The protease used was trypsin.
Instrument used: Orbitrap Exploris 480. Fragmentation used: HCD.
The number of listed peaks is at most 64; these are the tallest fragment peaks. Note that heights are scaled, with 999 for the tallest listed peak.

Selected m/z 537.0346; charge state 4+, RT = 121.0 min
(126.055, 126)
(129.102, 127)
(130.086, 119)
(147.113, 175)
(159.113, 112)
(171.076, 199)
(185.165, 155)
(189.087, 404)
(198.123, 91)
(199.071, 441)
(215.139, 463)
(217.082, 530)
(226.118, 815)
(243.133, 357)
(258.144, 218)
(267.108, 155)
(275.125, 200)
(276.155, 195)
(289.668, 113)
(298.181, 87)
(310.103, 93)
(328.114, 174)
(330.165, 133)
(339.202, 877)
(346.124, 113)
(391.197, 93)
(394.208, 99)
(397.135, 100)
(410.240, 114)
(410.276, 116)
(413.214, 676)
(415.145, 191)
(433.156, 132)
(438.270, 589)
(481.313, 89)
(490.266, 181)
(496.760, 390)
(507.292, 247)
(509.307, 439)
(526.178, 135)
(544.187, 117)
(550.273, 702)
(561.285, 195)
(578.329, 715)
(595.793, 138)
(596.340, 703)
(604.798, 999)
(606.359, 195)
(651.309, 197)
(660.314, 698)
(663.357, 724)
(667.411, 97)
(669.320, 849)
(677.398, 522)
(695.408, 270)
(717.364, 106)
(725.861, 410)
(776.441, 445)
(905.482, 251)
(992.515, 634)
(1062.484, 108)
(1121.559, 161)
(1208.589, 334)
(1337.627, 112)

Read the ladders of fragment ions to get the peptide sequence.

The neutral mass of the precursor (m/z 537.0346, 4+) is 2144.109 Da.

y series, read from the C-terminus, beginning at water plus a proton (19.018):
y1 147.113: +128.095 = K
y2 276.155: +129.042 = E
y3 413.214: +137.059 = H
y4 550.273: +137.059 = H
y5 663.357: +113.084 = L/I
y6 776.441: +113.084 = L/I
y7 905.482: +129.041 = E
y8 992.515: +87.033 = S
y9 1121.559: +129.044 = E
y10 1208.589: +87.030 = S
y11 1337.627: +129.038 = E
From the end of the y ladder to the whole peptide (MH+): 807.49 = an unread stretch

We read the b series from the N-terminus, starting from a proton (1.007):
b2 226.118: +225.111 = a gap (could be P + Q, in either order)
b3 339.202: +113.084 = L/I
b4 438.270: +99.068 = V
b5 509.307: +71.037 = A
b6 596.340: +87.033 = S
b7 695.408: +99.068 = V

b 695.408 plus y 1337.627 differs from the neutral mass plus two protons by 113.09 = L/I

Partial sequence: <gap 225.111>LVASVLESESELLHHEK. Any L could be I.

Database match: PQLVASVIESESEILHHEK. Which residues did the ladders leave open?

PQ accounts for the 225.111 gap (calc. 225.111).
Calculated mass 2144.111 Da; observed 2144.109 Da.

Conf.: confident
Fragment ions: y1-H2O = 129.102, y1-NH3 = 130.086, y1 = 147.113, int ES-CO = 189.087, a2 = 198.123, int ES-H2O = 199.071, int IE-CO = 215.139, int ES = 217.082, b2 = 226.118, int IE = 243.133, y2-H2O = 258.144, int HE = 267.108, int HH = 275.125, y2 = 276.155, int ESE-H2O = 328.114, int IES = 330.165, b3 = 339.202, int ESE = 346.124, a4 = 410.276, y3 = 413.214, int ESES = 433.156, b4 = 438.270, a5 = 481.313, y8++ = 496.760, b5 = 509.307, y4 = 550.273, y9++ = 561.285, b6-H2O = 578.329, y10-H2O++ = 595.793, b6 = 596.340, y10++ = 604.798, y11-H2O++ = 660.314, y5 = 663.357, a7 = 667.411, y11++ = 669.320, b7-H2O = 677.398, b7 = 695.408, y12++ = 725.861, y6 = 776.441, y7 = 905.482, y8 = 992.515, y9 = 1121.559, y10 = 1208.589, y11 = 1337.627